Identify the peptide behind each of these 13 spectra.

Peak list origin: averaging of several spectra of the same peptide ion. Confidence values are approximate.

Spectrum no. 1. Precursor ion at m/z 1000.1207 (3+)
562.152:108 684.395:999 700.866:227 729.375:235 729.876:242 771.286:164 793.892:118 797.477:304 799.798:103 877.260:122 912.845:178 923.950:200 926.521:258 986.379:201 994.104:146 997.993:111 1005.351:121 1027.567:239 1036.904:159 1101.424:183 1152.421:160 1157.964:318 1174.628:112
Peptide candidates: {"TDDDDGEEKFPYEGPEFTELPVNVQK": 0.90}
Molecular formula: C132H192N30O50
Marked peaks: {"b5": 562.152, "y6": 684.395, "y12^2": 700.866, "y13^2": 729.375, "y13^2 isotope": 729.876, "b13^2": 771.286, "y14^2": 793.892, "y7": 797.477, "b14^2": 799.798, "b8": 877.260, "b16^2": 912.845, "y16^2": 923.950, "y8": 926.521, "b17^2": 986.379, "parent-18^3": 994.104, "b9": 1005.351, "y9": 1027.567, "b18^2": 1036.904, "b19^2": 1101.424, "b10": 1152.421, "b20^2": 1157.964, "y10": 1174.628}

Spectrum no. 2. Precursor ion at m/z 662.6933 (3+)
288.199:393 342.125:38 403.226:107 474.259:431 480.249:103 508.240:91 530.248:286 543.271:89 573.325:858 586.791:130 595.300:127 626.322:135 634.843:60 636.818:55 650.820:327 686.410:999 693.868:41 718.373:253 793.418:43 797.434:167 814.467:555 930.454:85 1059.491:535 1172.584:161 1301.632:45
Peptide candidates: {"SPSVHPLPDELQLVADIR": 0.99}
Molecular formula: C88H144N24O28
Marked peaks: {"y2": 288.199, "internal-PDE": 342.125, "y3": 403.226, "y4": 474.259, "a5": 480.249, "b5": 508.240, "b10^2": 530.248, "y5": 573.325, "b11^2": 586.791, "y11-17^2": 626.322, "y11^2": 634.843, "b12^2": 650.820, "y6": 686.410, "b7": 718.373, "y7": 814.467, "b9": 930.454, "b10": 1059.491, "b11": 1172.584}

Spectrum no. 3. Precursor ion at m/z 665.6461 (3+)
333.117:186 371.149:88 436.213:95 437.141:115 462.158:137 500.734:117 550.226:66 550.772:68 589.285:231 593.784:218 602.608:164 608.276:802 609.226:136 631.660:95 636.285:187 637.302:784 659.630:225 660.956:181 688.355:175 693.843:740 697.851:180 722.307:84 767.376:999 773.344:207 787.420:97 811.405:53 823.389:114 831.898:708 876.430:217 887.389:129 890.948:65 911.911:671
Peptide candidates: {"TAC[Carbamidomethyl]EFLSSVLNHAESSSR": 0.99}
Molecular formula: C82H131N25O31S
Marked peaks: {"b3": 333.117, "y4": 436.213, "internal-C[Carbamidomethyl]EF": 437.141, "b4": 462.158, "y9^2": 500.734, "internal-C[Carbamidomethyl]EFL": 550.226, "y11^2": 593.784, "y16^3": 608.276, "b5": 609.226, "y6": 636.285, "y12^2": 637.302, "parent-18^3": 659.630, "y13^2": 693.843, "b6": 722.307, "y14^2": 767.376, "y7": 773.344, "y15-17^2": 823.389, "y15^2": 831.898, "y8": 887.389, "y16^2": 911.911}

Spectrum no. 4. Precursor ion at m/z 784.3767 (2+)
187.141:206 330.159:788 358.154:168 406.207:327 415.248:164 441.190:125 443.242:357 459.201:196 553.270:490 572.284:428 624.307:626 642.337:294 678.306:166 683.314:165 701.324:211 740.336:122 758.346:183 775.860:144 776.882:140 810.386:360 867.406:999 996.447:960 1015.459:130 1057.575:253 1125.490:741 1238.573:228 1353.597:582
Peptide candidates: {"TIDLEEGWAFMQK": 0.99}
Molecular formula: C71H106N16O22S
Marked peaks: {"a2": 187.141, "b3": 330.159, "internal-DLE": 358.154, "y3": 406.207, "a4": 415.248, "b4": 443.242, "y4": 553.270, "b5": 572.284, "y5": 624.307, "b6-18": 683.314, "b6": 701.324, "b7-18": 740.336, "b7": 758.346, "parent-17^2": 775.860, "y6": 810.386, "y7": 867.406, "y8": 996.447, "b9": 1015.459, "y9": 1125.490, "y10": 1238.573, "y11": 1353.597}

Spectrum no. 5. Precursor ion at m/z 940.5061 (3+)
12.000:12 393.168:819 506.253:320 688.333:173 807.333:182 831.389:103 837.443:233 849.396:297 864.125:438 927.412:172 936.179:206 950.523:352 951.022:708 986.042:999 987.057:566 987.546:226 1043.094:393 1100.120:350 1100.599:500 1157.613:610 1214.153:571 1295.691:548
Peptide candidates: {"TQYLDDIAILTGATVIRDEVGLSLDK": 0.90}
Molecular formula: C124H207N31O43
Marked peaks: {"b3": 393.168, "b4": 506.253, "b7-18": 831.389, "y16^2": 837.443, "b7": 849.396, "y24^3": 864.125, "y18^2": 950.523, "y18^2 isotope": 951.022, "y19^2": 986.042, "y21^2": 1100.120, "y22^2": 1157.613, "y23^2": 1214.153, "y24^2": 1295.691}

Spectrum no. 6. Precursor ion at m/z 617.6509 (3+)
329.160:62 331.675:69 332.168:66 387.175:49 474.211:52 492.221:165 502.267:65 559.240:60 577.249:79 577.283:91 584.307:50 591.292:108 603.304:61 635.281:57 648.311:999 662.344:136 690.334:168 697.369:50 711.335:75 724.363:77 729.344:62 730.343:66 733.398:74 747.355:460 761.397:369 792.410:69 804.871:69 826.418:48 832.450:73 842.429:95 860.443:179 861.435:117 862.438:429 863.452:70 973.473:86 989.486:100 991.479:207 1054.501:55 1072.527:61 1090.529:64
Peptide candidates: {"SPFTSGIGLETLGVETDK": 0.99}
Molecular formula: C81H131N19O30
Marked peaks: {"y4-18": 474.211, "y4": 492.221, "b6-18": 559.240, "b6": 577.249, "y5": 591.292, "internal-PFTSGI": 603.304, "y6": 648.311, "a7": 662.344, "b7": 690.334, "b8-18": 729.344, "b8": 747.355, "y7": 761.397, "a9": 832.450, "b9-18": 842.429, "b9": 860.443, "b9 isotope": 861.435, "y8": 862.438, "y8 isotope": 863.452, "y9-18": 973.473, "b10": 989.486, "y9": 991.479, "b11-18": 1072.527, "b11": 1090.529}

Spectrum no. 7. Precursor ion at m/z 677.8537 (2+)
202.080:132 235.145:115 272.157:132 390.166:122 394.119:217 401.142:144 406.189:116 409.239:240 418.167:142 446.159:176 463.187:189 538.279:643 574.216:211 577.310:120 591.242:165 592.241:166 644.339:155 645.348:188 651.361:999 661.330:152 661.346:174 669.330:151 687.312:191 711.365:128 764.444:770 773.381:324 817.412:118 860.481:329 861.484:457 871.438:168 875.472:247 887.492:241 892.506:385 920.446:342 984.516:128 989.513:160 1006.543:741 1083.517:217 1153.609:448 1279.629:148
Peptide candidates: {"SNFNQILEYVK": 0.99}
Molecular formula: C62H95N15O19
Marked peaks: {"b2": 202.080, "internal-FNQ": 390.166, "internal-LEY": 406.189, "y3": 409.239, "b4-17": 446.159, "b4": 463.187, "y4": 538.279, "b5-17": 574.216, "y9^2": 577.310, "b5": 591.242, "y5": 651.361, "parent-17^2": 669.330, "y6": 764.444, "b7": 817.412, "y7-17": 875.472, "y7": 892.506, "y8-17": 989.513, "y8": 1006.543, "y9": 1153.609}

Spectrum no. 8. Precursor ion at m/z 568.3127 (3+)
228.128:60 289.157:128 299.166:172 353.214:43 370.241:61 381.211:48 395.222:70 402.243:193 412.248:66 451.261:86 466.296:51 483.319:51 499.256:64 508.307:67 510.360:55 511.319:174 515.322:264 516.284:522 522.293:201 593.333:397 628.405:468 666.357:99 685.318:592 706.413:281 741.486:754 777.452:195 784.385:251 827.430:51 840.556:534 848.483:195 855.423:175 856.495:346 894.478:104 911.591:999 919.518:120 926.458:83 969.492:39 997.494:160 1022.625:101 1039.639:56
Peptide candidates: {"RVEGGADVAAALAAYLR": 0.99}
Molecular formula: C74H123N23O23
Marked peaks: {"y3": 451.261, "b5": 499.256, "y4": 522.293, "y5": 593.333, "b7": 685.318, "y6": 706.413, "y7": 777.452, "b8": 784.385, "a9": 827.430, "y8": 848.483, "b9": 855.423, "y9": 919.518, "b10": 926.458, "a11": 969.492, "b11": 997.494}

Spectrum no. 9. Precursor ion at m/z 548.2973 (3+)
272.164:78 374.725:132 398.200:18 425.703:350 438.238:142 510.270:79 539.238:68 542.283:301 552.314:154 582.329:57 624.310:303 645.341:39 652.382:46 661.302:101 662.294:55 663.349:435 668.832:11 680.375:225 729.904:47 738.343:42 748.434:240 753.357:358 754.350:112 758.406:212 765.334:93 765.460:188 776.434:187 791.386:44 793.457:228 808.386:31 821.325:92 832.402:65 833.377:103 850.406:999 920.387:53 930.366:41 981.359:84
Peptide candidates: {"QGLRPQIPENTHPR": 0.99}
Molecular formula: C70H115N25O21
Marked peaks: {"y2": 272.164, "y7^2": 425.703, "b4-17": 438.238, "y4": 510.270, "parent-18^3": 542.283, "b5": 552.314, "y5": 624.310, "a6": 652.382, "b6-17": 663.349, "b6": 680.375, "y6": 753.357, "y6 isotope": 754.350, "a7": 765.460, "b7-17": 776.434, "b7": 793.457, "y7-18": 832.402, "y7-17": 833.377, "y7": 850.406}

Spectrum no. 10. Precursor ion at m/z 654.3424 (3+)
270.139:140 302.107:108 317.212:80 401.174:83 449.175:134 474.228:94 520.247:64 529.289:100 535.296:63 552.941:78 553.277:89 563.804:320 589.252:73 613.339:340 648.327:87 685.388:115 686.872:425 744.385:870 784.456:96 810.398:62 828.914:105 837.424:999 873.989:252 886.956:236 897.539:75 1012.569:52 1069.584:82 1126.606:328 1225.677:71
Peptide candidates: {"STVWDFVGGDLVRPDLGK": 0.99}
Molecular formula: C89H137N23O27
Marked peaks: {"b3-18": 270.139, "internal-WD": 302.107, "y3": 317.212, "internal-VWD": 401.174, "internal-WDF": 449.175, "b4": 474.228, "y5": 529.289, "y10^2": 535.296, "y11^2": 563.804, "b5": 589.252, "y12^2": 613.339, "parent-18^3": 648.327, "y6": 685.388, "y13^2": 686.872, "y14^2": 744.385, "y7": 784.456, "y15-17^2": 828.914, "y15^2": 837.424, "y16^2": 886.956, "y8": 897.539, "y9": 1012.569, "y10": 1069.584, "y11": 1126.606, "y12": 1225.677}

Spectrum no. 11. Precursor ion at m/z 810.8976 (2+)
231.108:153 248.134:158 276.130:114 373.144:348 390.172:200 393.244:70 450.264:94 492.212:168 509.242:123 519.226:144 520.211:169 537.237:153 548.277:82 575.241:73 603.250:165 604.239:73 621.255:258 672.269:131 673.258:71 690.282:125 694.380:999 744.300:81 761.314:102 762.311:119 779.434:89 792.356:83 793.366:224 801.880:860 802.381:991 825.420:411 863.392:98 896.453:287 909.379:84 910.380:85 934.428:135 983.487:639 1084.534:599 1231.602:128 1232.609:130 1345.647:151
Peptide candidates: {"QFNFTSAMPFGFVK": 0.99}
Molecular formula: C78H109N17O19S
Marked peaks: {"a2": 248.134, "b2": 276.130, "b3-17": 373.144, "b3": 390.172, "y3": 393.244, "y4": 450.264, "a4": 509.242, "b4-18": 519.226, "b4-17": 520.211, "b4": 537.237, "internal-PFGFV": 548.277, "b5-17": 621.255, "y6": 694.380, "parent-18^2": 801.880, "parent-18^2 isotope": 802.381, "y7": 825.420, "y8": 896.453, "b8-18": 909.379, "b8-18 isotope": 910.380, "y9": 983.487, "y10": 1084.534, "y11": 1231.602, "y11 isotope": 1232.609, "y12": 1345.647}

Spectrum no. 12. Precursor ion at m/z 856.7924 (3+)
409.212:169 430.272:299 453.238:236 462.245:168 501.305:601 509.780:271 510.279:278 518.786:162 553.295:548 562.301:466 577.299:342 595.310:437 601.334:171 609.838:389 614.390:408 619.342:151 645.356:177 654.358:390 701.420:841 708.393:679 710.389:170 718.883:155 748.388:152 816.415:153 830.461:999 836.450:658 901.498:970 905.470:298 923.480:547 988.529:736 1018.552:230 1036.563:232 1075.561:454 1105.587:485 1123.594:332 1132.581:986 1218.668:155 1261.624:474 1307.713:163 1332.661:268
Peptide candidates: {"SHLASVLQSLSLAEGSSAESIAALAR": 0.99}
Molecular formula: C109H186N32O39
Marked peaks: {"b4": 409.212, "y4": 430.272, "b9-18^2": 453.238, "b9^2": 462.245, "y5": 501.305, "b10-18^2": 509.780, "b10-18^2 isotope": 510.279, "b10^2": 518.786, "b11-18^2": 553.295, "b11^2": 562.301, "b6-18": 577.299, "b6": 595.310, "b12-18^2": 609.838, "y6": 614.390, "b13-18^2": 645.356, "b13^2": 654.358, "y7": 701.420, "b7": 708.393, "b14^2": 718.883, "y8": 830.461, "b8": 836.450, "y9": 901.498, "b9-18": 905.470, "b9": 923.480, "y10": 988.529, "b10-18": 1018.552, "b10": 1036.563, "y11": 1075.561, "b11": 1123.594, "y12": 1132.581, "b12-18": 1218.668, "y13": 1261.624, "b13": 1307.713, "y14": 1332.661}

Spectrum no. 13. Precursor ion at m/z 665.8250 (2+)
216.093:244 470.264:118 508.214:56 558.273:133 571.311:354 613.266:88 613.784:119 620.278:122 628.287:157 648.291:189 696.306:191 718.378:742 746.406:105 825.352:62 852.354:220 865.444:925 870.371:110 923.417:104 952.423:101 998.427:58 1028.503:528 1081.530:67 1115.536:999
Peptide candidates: {"SQSYFFTHSVK": 0.99}
Molecular formula: C62H87N15O18
Marked peaks: {"b2": 216.093, "y4": 470.264, "y9^2": 558.273, "y5": 571.311, "y10-17^2": 613.784, "y6": 718.378, "y7": 865.444, "b8": 998.427, "y8": 1028.503, "y9": 1115.536}

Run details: Source species: Zea mays. Precursors were fragmented using CID.